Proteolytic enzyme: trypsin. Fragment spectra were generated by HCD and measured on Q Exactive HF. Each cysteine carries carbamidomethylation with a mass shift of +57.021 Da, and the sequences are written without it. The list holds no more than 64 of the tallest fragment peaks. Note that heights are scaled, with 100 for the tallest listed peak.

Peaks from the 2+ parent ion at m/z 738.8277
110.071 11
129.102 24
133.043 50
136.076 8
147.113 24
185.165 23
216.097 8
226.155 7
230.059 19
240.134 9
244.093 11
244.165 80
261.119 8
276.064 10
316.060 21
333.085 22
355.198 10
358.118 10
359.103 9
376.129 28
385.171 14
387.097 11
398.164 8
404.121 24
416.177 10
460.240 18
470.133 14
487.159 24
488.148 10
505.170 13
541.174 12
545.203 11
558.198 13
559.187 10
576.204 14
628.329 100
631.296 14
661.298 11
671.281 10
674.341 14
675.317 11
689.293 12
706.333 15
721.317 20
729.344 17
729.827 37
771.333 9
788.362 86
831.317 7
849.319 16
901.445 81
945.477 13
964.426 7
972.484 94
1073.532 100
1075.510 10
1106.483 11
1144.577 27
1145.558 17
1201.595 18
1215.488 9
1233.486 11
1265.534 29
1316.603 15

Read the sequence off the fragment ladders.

Precursor: m/z 738.8277; charge: 2+; neutral mass: 1475.641 Da.

Starting from water plus a proton (19.018), the y series reads from the C-terminus:
y1 147.113: +128.095 = K
y2 244.165: +97.052 = P
y4 460.240: +216.075 = a gap consistent with D + T, or E + S
y6 628.329: +168.089 = a gap consistent with A + P
y7 788.362: +160.033 = C(+57.02)
y8 901.445: +113.083 = L/I
y9 972.484: +71.039 = A
y10 1073.532: +101.048 = T
y11 1144.577: +71.045 = A
y12 1201.595: +57.018 = G
y13 1316.603: +115.008 = possibly D
Subtract the last y ion from the whole peptide (MH+): 160.05 = C(+57.02)

Stepping through the b ions from the N-terminus, beginning from a proton (1.007):
b2 276.064: +275.057 = a gap consistent with C(+57.02) + D
b3 333.085: +57.021 = G
b4 404.121: +71.036 = A
b5 505.170: +101.049 = T
b6 576.204: +71.034 = A
b7 689.293: +113.089 = L/I
b8 849.319: +160.026 = C(+57.02)
b? 1233.486: +384.167 = a gap, left open
MH+ less water exceeds the last b ion by 225.15, corresponding to a gap consistent with K + P

These steps get as far as C<gap 115.008>GATALC<gap 168.089><gap 216.075>PK, leaving the gaps open. Mass does not tell L from I, so L stands for either.

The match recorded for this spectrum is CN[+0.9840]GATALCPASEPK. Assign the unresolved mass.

Gap 115.008 -> N[+0.9840] (115.027)
Gap 168.089 -> PA (168.090)
Gap 216.075 -> SE (216.075)
The peptide's calculated mass is 1475.638 Da.

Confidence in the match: 99%
Assignments: 628.329 (y6); 1073.532 (y10); 972.484 (y9); 788.362 (y7); 901.445 (y8); 244.165 (y2); 133.043 (a1); 729.827 (precursor-H2O^2); 376.129 (a4); 1144.577 (y11); 404.121 (b4); 129.102 (y1-H2O); 147.113 (y1); 487.159 (b5-H2O); 333.085 (b3); 316.060 (b3-NH3); 1201.595 (y12); 460.240 (y4); 849.319 (b8); 1316.603 (y13); 576.204 (b6); 385.171 (int PASE); 505.170 (b5); 558.198 (b6-H2O); 689.293 (b7); 244.093 (int N[+0.9840]GA); 1233.486 (b12); 661.298 (a7); 387.097 (b4-NH3); 355.198 (y3-H2O); 671.281 (b7-H2O); 488.148 (b5-NH3); 559.187 (b6-NH3); 276.064 (b2); 771.333 (y7-NH3); 1215.488 (b12-H2O); 226.155 (y2-H2O); 831.317 (b8-H2O)